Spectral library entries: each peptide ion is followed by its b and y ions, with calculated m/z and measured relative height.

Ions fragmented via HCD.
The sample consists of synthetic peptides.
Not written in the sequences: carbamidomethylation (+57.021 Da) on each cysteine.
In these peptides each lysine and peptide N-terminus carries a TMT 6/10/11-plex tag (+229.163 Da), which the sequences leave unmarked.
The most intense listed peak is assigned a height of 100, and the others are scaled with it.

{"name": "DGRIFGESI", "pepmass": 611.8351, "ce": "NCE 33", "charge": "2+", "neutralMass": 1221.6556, "peakList": [[132.102,15,"y1"],[219.134,53,"y2"],[336.206,11,"b4++"],[345.197,46,"b1"],[348.177,2,"y3"],[402.219,3,"b2"],[405.198,2,"y4"],[409.740,16,"b5++"],[438.250,12,"b6++"],[502.772,100,"b7++"],[546.288,64,"b8++"],[552.266,5,"y5"],[558.320,8,"b3"],[665.350,2,"y6"],[875.494,2,"b6"],[878.473,46,"y8"],[1004.536,6,"b7"]]}

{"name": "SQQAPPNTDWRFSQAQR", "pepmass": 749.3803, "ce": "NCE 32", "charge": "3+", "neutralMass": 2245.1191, "peakList": [[175.119,8,"y1"],[317.202,3,"b1"],[445.261,3,"b2"],[539.781,100,"y8++"],[573.319,9,"b3"],[589.305,2,"y5"],[644.357,22,"b4"],[736.374,5,"y6"],[741.409,1,"b5"],[755.884,1,"b11++"],[801.892,8,"y13++"],[837.411,4,"y14++"],[901.440,2,"y15++"],[936.963,1,"b14++"],[965.469,1,"y16++"],[972.482,2,"b15++"],[1036.511,3,"b16++"],[1168.580,12,"b9"]]}

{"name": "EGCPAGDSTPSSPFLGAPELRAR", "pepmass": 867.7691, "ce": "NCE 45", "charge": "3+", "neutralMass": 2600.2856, "peakList": [[175.119,18,"y1"],[246.156,8,"y2"],[258.174,7,"y4++"],[359.213,18,"b1"],[371.222,4,"y6++"],[402.257,2,"y3"],[416.234,16,"b2"],[435.251,2,"y8++"],[491.793,2,"y9++"],[515.341,6,"y4"],[565.327,2,"y10++"],[576.265,100,"b3"],[613.854,4,"y11++"],[657.370,3,"y12++"],[673.318,4,"b4"],[741.437,8,"y6"],[744.355,20,"b5"],[749.412,3,"y14++"],[801.376,10,"b6"],[812.474,3,"y7"],[843.452,2,"y16++"],[869.495,11,"y8"],[916.403,43,"b7"],[982.579,7,"y9"],[1003.435,14,"b8"],[1104.483,9,"b9"],[1129.648,3,"y10"],[1226.700,6,"y11"],[1497.817,2,"y14"]]}

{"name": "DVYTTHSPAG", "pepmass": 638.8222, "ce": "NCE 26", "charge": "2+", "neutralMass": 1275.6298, "peakList": [[244.129,28,"y3"],[331.161,11,"y4"],[444.266,13,"b2"],[473.745,8,"b6++"],[517.261,40,"b7++"],[565.788,6,"b8++"],[569.268,16,"y6"],[601.306,9,"b9++"],[607.329,40,"b3"],[670.315,7,"y7"],[708.377,100,"b4"],[809.424,13,"b5"],[946.483,8,"b6"],[1033.515,30,"b7"]]}

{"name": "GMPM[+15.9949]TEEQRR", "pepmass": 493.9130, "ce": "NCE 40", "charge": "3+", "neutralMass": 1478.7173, "peakList": [[166.114,2,"y2++"],[175.119,67,"y1"],[230.143,46,"y3++"],[287.192,10,"b1"],[294.664,23,"y4++"],[359.186,27,"y5++"],[409.709,11,"y6++"],[418.232,100,"b2"],[459.279,4,"y3"],[515.285,2,"b3"],[531.753,2,"y8++"],[588.321,3,"y4"],[653.310,2,"b9++"],[662.320,8,"b4"],[717.364,2,"y5"],[818.411,2,"y6"]]}

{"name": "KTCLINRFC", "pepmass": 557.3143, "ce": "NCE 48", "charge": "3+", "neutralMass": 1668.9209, "peakList": [[179.048,61,"y1"],[294.218,13,"b1++"],[326.117,21,"y2"],[344.742,19,"b2++"],[424.757,100,"b3++"],[481.299,40,"b4++"],[482.218,9,"y3"],[537.841,14,"b5++"],[587.428,7,"b1"],[594.862,17,"b6++"],[596.261,13,"y4"],[709.345,10,"y5"],[822.429,10,"y6"],[848.506,4,"b3"],[961.591,3,"b4"],[982.460,6,"y7"],[1083.507,6,"y8"]]}

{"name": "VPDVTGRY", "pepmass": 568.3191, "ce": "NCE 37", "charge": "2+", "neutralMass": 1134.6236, "peakList": [[182.081,10,"y1"],[329.239,74,"b1"],[338.182,4,"y2"],[395.204,6,"y3"],[477.782,6,"b7++"],[496.251,4,"y4"],[541.318,62,"b3"],[595.320,64,"y5"],[640.387,19,"b4"],[710.347,5,"y6"],[741.434,10,"b5"],[798.456,8,"b6"],[807.400,100,"y7"]]}

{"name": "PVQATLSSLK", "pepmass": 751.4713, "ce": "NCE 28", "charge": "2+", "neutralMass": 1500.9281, "peakList": [[327.223,6,"b1"],[376.276,100,"y1"],[426.291,71,"b2"],[489.360,20,"y2"],[554.350,62,"b3"],[576.392,29,"y3"],[625.387,48,"b4"],[663.424,52,"y4"],[726.435,28,"b5"],[776.508,30,"y5"],[839.519,34,"b6"],[877.556,50,"y6"],[926.551,18,"b7"],[948.593,45,"y7"],[1013.583,13,"b8"],[1076.651,41,"y8"],[1126.667,10,"b9"],[1175.720,7,"y9"]]}

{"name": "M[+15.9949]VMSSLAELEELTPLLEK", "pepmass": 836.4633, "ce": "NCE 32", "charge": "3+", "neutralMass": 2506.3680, "peakList": [[376.276,20,"y1"],[414.773,19,"y5++"],[465.297,5,"y6++"],[505.318,29,"y2"],[607.315,6,"b3"],[618.402,21,"y3"],[694.347,3,"b4"],[731.486,7,"y4"],[781.379,7,"b5"],[828.539,100,"y5"],[894.463,19,"b6"],[929.587,28,"y6"],[965.500,15,"b7"],[1042.671,8,"y7"],[1094.542,39,"b8"],[1171.714,3,"y8"],[1207.626,11,"b9"],[1300.756,4,"y9"],[1336.669,7,"b10"],[1465.712,7,"b11"],[1578.796,2,"b12"],[1679.843,4,"b13"]]}